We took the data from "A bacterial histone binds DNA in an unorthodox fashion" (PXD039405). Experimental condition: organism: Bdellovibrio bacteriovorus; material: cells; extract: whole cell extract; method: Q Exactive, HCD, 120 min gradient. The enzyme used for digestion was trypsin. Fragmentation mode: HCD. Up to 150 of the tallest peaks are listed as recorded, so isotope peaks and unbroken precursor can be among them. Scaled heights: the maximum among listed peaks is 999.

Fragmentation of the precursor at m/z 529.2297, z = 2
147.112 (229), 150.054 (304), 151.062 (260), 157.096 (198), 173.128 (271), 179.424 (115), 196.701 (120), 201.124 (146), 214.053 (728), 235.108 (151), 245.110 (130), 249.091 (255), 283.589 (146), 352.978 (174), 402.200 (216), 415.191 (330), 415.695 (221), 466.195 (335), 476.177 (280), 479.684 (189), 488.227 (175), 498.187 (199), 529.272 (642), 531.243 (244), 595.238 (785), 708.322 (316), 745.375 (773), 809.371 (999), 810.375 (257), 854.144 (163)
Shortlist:
1) TM[Oxidation]TLEGM[Oxidation]DK, 99%
Molecular formula: C41H72N10O18S2; Error: -1.8 ppm; Intensity explained: 49%; Bond coverage: 5 of 8; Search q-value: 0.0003; Measured neutral mass: 1056.445 Da; Residues the ladder does not order: T1-M2, G6-D8
Annotated peaks:
y1: 147.112
y2-NH3: 245.110
b2: 249.091
y4-CH4SO: 402.200
y4: 466.195
y5-CH4SO: 531.243
y5: 595.238
y6: 708.322
y7-CH4SO: 745.375
y7: 809.371
y7 isotope: 810.375